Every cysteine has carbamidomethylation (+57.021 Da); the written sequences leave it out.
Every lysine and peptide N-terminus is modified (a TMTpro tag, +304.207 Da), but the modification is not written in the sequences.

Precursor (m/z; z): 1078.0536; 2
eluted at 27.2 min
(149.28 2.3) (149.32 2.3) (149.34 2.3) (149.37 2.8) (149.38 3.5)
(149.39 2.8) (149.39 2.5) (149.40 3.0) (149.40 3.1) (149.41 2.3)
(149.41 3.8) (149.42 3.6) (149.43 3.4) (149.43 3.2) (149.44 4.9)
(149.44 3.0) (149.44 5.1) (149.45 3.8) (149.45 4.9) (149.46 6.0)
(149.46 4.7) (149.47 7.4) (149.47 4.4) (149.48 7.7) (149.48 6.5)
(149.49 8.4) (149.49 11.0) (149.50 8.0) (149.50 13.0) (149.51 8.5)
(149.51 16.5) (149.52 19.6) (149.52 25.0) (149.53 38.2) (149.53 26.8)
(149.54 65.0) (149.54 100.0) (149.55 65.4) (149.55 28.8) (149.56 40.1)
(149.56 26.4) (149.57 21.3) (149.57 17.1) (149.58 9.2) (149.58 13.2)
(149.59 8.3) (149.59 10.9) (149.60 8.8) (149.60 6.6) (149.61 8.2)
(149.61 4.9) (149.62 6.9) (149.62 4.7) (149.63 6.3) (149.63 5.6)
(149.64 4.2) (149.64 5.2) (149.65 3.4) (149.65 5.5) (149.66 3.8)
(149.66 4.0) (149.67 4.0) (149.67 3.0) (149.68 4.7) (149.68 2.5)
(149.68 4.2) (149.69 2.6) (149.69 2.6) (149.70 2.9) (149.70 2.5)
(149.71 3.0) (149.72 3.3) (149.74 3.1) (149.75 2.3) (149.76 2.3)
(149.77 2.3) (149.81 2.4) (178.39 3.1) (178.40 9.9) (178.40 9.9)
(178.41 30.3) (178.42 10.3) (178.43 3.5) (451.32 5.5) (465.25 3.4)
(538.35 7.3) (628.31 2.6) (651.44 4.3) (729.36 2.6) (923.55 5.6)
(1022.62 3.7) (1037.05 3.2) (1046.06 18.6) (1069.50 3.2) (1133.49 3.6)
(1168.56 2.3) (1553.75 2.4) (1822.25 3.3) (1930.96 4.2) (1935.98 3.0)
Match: CYTM[Oxidation]QEVNSALSK (90%)
Elemental formula: C79[13C]14H153N19[15N]4O30S2
Calculated mass: 2154.0946 Da
Precursor mass error: -0.9 ppm
Matched intensity: 7%
Backbone bonds with an ion: 8 of 12
Protein match: Integrator complex subunit 9 (INTS9, Q9NV88)
Position in protein: 181-193
Measured neutral mass: 2154.093 Da
Order taken from the database: M4-E6, N8-A10
Matched peaks:
y1	451.32
b1	465.25
y2	538.35
b2	628.31
y3	651.44
b3	729.36
y6	923.55
y7	1022.62
prec-CH4SO++	1046.06
b6-CH4SO	1069.50
b6	1133.49
b7-CH4SO	1168.56
b11-CH4SO	1553.75

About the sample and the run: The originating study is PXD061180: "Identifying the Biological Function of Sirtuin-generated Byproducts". The sample derives from Homo sapiens. Experimental condition: strain: HCT116; material: cell lysate; extract: soluble fraction after 48-58 °C heat gradient; multiplexed treatments: water control, O-acetyl-ADP-ribose, ADP-ribose, nicotinamide, NAD, AMP (1 mM each). Peptides were generated by digestion with trypsin. Measured on Orbitrap Fusion Lumos (HCD).